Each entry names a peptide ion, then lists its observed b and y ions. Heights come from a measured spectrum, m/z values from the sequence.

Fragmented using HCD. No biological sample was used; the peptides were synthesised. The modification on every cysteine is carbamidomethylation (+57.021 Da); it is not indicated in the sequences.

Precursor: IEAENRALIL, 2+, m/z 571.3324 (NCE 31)
- 132.102 1100 y1
- 243.134 3999 b2
- 245.186 1600 y2
- 314.171 400 b3
- 392.701 1700 b7²⁺
- 449.243 500 b8²⁺
- 699.451 1200 y6
- 713.358 600 b6
- 784.395 3200 b7
- 828.494 1400 y7
- 897.479 7001 b8
- 899.531 9999 y8
- 1010.563 2199 b9
- 1028.573 3701 y9

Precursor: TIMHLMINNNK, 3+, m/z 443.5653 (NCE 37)
- 147.113 7099 y1
- 215.139 3100 b2
- 261.156 6098 y2
- 364.185 7499 b6²⁺
- 375.199 5898 y3
- 483.238 5800 b4
- 489.242 9999 y4
- 492.258 3501 y8²⁺
- 596.323 3100 b5
- 602.326 6601 y5
- 727.363 1100 b6
- 733.366 7402 y6
- 846.450 7299 y7
- 983.509 1000 y8

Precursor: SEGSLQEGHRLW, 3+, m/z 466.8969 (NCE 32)
- 205.097 3501 y1
- 217.082 5600 b2
- 274.103 800 b3
- 318.181 1400 y2
- 334.685 400 y5²⁺
- 399.206 400 y6²⁺
- 463.236 2199 y7²⁺
- 474.282 2900 y3
- 519.778 2199 y8²⁺
- 563.294 1200 y9²⁺
- 591.804 6699 y10²⁺
- 611.341 3300 y4
- 656.326 800 y11²⁺
- 668.363 9701 y5
- 797.405 9999 y6
- 925.464 5497 y7
- 1038.548 500 y8

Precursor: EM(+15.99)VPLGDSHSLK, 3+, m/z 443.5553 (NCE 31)
- 147.113 1445 y1
- 242.648 361 y4²⁺
- 260.197 482 y2
- 277.085 2289 b2
- 286.164 1205 y5²⁺
- 343.677 241 y6²⁺
- 347.229 1084 y3
- 372.188 843 y7²⁺
- 376.154 843 b3
- 428.730 964 y8²⁺
- 473.206 241 b4
- 477.256 9999 y9²⁺
- 484.288 482 y4
- 526.790 1084 y10²⁺
- 571.320 1687 y5
- 686.347 602 y6
- 743.368 7831 y7
- 856.452 3977 y8
- 953.505 602 y9

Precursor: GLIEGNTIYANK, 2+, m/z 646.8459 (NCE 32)
- 147.113 1100 y1
- 171.113 3999 b2
- 261.156 3401 y2
- 284.197 3899 b3
- 332.193 4399 y3
- 413.239 600 b4
- 495.256 7997 y4
- 505.251 200 y9²⁺
- 561.793 500 y10²⁺
- 608.340 1800 y5
- 685.352 200 b7
- 709.388 1700 y6
- 823.431 1400 y7
- 880.452 9999 y8
- 1009.495 9398 y9
- 1122.579 1999 y10

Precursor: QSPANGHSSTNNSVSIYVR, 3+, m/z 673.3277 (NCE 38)
- 175.119 2700 y1
- 216.098 1400 b2
- 274.187 700 y2
- 433.691 300 b9²⁺
- 437.251 2600 y3
- 550.335 1600 y4
- 637.367 9999 y5
- 732.365 300 y13²⁺
- 736.435 3601 y6
- 823.467 2400 y7
- 866.375 500 b9
- 901.943 600 y17²⁺
- 937.510 1500 y8
- 1051.553 1000 y9
- 1152.601 700 y10
- 1239.633 1400 y11
- 1326.665 1700 y12

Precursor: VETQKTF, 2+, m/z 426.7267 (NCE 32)
- 166.086 3798 y1
- 229.118 8900 b2
- 267.134 2199 y2
- 330.166 400 b3
- 395.229 9999 y3
- 523.287 1600 y4
- 624.335 5000 y5
- 687.367 800 b6
- 753.378 2800 y6

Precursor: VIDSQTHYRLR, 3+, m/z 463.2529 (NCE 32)
- 175.119 800 y1
- 213.160 400 b2
- 288.203 100 y2
- 372.717 100 y5²⁺
- 423.241 200 y6²⁺
- 487.270 300 y7²⁺
- 530.786 4199 y8²⁺
- 588.299 9999 y9²⁺
- 607.367 100 y4
- 644.841 3601 y10²⁺

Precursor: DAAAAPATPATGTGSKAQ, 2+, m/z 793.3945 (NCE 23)
- 147.076 200 y1
- 187.071 400 b2
- 218.114 200 y2
- 258.108 2600 b3
- 329.146 5698 b4
- 346.208 100 y3
- 400.183 8300 b5
- 459.238 100 y10²⁺
- 490.262 300 y5
- 497.235 300 b6
- 509.762 100 y11²⁺
- 568.273 400 b7
- 591.310 100 y6
- 593.807 8900 y13²⁺
- 629.325 2800 y14²⁺
- 648.331 500 y7
- 664.844 600 y15²⁺
- 669.320 1500 b8
- 700.362 600 y16²⁺
- 720.360 100 b17²⁺
- 749.379 500 y8
- 837.410 100 b10
- 917.469 3701 y10
- 1018.516 900 y11
- 1089.553 300 y12
- 1186.606 9999 y13
- 1257.643 800 y14
- 1328.680 100 y15

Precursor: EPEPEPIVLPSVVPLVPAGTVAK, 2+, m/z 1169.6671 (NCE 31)
- 218.150 300 y2
- 227.103 5400 b2
- 317.218 300 y3
- 356.145 1300 b3
- 418.266 100 y4
- 453.198 1000 b4
- 475.287 500 y5
- 546.325 100 y6
- 582.241 800 b5
- 643.377 9999 y7
- 667.906 200 y14²⁺
- 724.448 300 y15²⁺
- 742.446 1100 y8
- 792.377 600 b7
- 879.050 300 y18²⁺
- 891.446 1000 b8
- 952.583 6401 y10
- 992.098 300 y20²⁺
- 1004.530 1500 b9
- 1051.651 1500 y11
- 1150.719 300 y12
- 1237.751 400 y13
- 1287.683 300 b12
- 1334.804 9701 y14
- 1386.751 500 b13
- 1447.888 2700 y15
- 1546.957 1300 y16
- 1695.957 200 b16
- 1757.094 900 y18

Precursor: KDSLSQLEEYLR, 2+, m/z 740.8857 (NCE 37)
- 175.119 4099 y1
- 244.129 3100 b2
- 288.203 700 y2
- 331.161 1500 b3
- 444.245 400 b4
- 451.266 2600 y3
- 531.277 200 b5
- 580.309 3000 y4
- 659.336 500 b6
- 709.352 3100 y5
- 772.420 200 b7
- 822.436 3899 y6
- 901.463 100 b8
- 950.494 2700 y7
- 1030.505 300 b9
- 1037.526 9999 y8
- 1150.610 2199 y9
- 1237.642 5497 y10
- 1352.669 5000 y11